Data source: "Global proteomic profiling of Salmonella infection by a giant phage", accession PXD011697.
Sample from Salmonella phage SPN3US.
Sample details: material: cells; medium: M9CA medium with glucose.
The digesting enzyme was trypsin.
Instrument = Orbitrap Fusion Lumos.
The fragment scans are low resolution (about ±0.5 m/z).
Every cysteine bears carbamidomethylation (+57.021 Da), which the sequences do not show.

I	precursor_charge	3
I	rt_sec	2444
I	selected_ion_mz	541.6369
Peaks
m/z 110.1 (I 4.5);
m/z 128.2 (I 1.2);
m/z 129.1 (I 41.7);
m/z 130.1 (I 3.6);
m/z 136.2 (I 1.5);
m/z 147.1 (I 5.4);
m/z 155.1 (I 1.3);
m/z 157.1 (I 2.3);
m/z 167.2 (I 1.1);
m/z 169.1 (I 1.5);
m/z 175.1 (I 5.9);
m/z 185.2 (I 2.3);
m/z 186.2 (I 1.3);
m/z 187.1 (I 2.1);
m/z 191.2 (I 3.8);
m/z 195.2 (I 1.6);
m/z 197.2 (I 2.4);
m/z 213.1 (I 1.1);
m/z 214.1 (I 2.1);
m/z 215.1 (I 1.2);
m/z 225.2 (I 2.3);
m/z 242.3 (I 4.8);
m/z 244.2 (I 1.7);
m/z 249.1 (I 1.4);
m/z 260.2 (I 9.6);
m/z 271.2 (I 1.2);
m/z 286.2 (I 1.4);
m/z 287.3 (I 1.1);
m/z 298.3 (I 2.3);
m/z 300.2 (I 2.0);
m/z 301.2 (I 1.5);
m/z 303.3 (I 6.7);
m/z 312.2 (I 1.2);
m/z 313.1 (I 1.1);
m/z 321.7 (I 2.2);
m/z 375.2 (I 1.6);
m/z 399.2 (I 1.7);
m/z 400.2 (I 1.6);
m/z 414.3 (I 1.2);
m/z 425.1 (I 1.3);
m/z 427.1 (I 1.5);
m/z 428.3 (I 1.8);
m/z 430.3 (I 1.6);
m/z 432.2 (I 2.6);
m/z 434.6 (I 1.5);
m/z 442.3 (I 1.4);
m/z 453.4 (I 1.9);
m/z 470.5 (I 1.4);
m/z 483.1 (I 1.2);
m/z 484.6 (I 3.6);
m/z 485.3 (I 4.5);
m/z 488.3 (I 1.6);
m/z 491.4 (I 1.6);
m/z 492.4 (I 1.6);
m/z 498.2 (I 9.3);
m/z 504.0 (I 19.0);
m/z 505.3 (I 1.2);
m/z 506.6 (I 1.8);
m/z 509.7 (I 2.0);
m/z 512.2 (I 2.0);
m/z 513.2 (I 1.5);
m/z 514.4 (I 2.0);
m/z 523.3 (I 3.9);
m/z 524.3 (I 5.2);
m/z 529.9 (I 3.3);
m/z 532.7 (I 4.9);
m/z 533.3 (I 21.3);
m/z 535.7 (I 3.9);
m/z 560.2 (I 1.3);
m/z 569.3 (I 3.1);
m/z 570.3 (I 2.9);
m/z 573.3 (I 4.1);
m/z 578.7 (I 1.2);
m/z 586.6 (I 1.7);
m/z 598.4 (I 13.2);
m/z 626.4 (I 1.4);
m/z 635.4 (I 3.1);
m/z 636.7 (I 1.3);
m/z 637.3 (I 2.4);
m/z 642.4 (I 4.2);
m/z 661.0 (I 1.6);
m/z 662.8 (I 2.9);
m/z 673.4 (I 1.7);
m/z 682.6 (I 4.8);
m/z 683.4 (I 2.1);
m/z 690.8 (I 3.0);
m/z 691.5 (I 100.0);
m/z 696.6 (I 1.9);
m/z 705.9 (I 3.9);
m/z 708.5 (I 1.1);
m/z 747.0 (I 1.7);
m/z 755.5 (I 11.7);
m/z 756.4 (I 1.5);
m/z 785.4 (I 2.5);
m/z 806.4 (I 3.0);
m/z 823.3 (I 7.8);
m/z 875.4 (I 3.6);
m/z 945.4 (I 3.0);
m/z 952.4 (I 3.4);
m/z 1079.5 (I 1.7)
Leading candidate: LKGESRPVNPLEQR (99%)
Modified residues: none
Formula: C69H119N23O22
Monoisotopic mass: 1621.8900 Da
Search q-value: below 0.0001
Observed mass: 1621.889 Da
Order not shown by the fragments: S5-N9, P10-L11
Marked peaks:
  175.1 y1
  225.2 b2-NH3
  242.3 b2
  303.3 y2
  432.2 y3
  498.2 b5-NH3 or y13-H2O+++
  504.0 y13+++
  598.4 y10++
  642.4 y5
  662.8 y11++
  691.5 y12++
  755.5 y13++